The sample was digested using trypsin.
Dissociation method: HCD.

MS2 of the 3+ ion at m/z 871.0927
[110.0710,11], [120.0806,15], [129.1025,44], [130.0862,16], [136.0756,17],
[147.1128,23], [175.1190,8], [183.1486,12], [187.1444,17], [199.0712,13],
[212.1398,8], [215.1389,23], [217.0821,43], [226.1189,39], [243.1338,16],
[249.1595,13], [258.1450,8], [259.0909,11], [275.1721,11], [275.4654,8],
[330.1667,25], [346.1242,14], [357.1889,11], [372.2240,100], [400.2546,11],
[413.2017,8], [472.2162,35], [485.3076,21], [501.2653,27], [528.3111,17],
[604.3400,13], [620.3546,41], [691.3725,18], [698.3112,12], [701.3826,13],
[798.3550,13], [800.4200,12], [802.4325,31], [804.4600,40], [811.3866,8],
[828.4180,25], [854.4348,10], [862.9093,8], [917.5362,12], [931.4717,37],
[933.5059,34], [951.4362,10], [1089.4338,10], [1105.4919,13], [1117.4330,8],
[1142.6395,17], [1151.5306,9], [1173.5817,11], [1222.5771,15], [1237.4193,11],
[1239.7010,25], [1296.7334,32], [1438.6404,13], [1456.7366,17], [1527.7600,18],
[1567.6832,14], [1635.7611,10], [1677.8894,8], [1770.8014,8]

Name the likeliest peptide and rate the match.
KTAVQYIESSDSEEIETSELPQK
How sure: firm

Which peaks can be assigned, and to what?
147.1128 -> y1, 275.1721 -> y2, 372.2240 -> y3, 485.3076 -> y4, 701.3826 -> y6, 802.4325 -> y7, 931.4717 -> y8, 1173.5817 -> y10, 400.2546 -> b4, 528.3111 -> b5, 691.3725 -> b6, 804.4600 -> b7, 933.5059 -> b8, 1222.5771 -> b11, 1567.6832 -> b14, 129.1025 -> y1-H2O, 130.0862 -> y1-NH3, 258.1450 -> y2-NH3, 212.1398 -> b2-H2O, 330.1667 -> internal IES, 346.1242 -> internal SEE, 136.0756 -> immonium Y

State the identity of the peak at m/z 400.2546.
It is b4 at m/z 400.2546: the first 4 residues (KTAV), charge 1+.

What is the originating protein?
Helicase-like transcription factor (HLTF, Q14527), residues 389 to 411.

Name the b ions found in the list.
b4, b5, b6, b7, b8, b11 and b14.

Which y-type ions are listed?
y1, y2, y3, y4, y6, y7, y8 and y10.